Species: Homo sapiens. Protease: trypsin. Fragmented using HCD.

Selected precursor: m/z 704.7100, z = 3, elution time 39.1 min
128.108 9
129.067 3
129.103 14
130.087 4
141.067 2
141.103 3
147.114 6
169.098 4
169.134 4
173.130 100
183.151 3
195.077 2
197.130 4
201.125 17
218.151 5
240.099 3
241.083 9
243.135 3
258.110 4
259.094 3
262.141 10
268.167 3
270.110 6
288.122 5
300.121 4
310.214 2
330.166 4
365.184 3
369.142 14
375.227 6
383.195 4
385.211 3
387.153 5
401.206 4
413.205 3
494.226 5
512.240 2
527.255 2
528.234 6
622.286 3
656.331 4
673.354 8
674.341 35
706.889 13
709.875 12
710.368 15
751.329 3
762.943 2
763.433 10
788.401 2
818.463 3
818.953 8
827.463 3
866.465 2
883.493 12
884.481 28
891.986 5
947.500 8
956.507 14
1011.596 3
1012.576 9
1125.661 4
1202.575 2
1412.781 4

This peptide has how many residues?
Length: 19 residues.

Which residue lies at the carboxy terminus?
K (lysine).

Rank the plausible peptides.
SIEEQLGTEIKPIPSN(+0.98)IDK [confident, 99%]

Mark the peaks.
ion	m/z
y_1	147.114
y_2	262.141
y_3	375.227
y_6	674.341
y_8	884.481
y_9	1012.576
y_10	1125.661
y_13	1412.781
y_13^2	706.889
y_14^2	763.433
y_15^2	827.463
y_16^2	891.986
y_17^2	956.507
b_2	201.125
b_3	330.166
y_1-H2O	129.103
y_1-NH3	130.087
y_6-H2O	656.331
y_7-H2O^2	385.211
y_8-H2O	866.465
y_15-H2O^2	818.463
y_15-NH3^2	818.953
y_17-H2O^2	947.500
a_2	173.130
EQ-H2O internal	240.099
EE-H2O internal	241.083
IE internal	243.135
EQ internal	258.110
EE internal	259.094
GTE-H2O internal	270.110
GTE internal	288.122
PSN(+0.98) internal	300.121
EEQ-H2O internal	369.142
EEQ internal	387.153
LGTE internal	401.206
IPSN(+0.98) internal	413.205
PSN(+0.98)ID internal	528.234

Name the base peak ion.
The peak at m/z 173.130 belongs to a_2, i.e. the first 2 residues (SI), charge 1+, minus CO.

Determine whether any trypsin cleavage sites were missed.
No missed sites.

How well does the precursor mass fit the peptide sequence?
Theoretical m/z 704.7072; mass error +4.0 ppm.

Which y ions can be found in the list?
y1, y2, y3, y6, y8, y9, y10, y13, y14, y15, y16 and y17.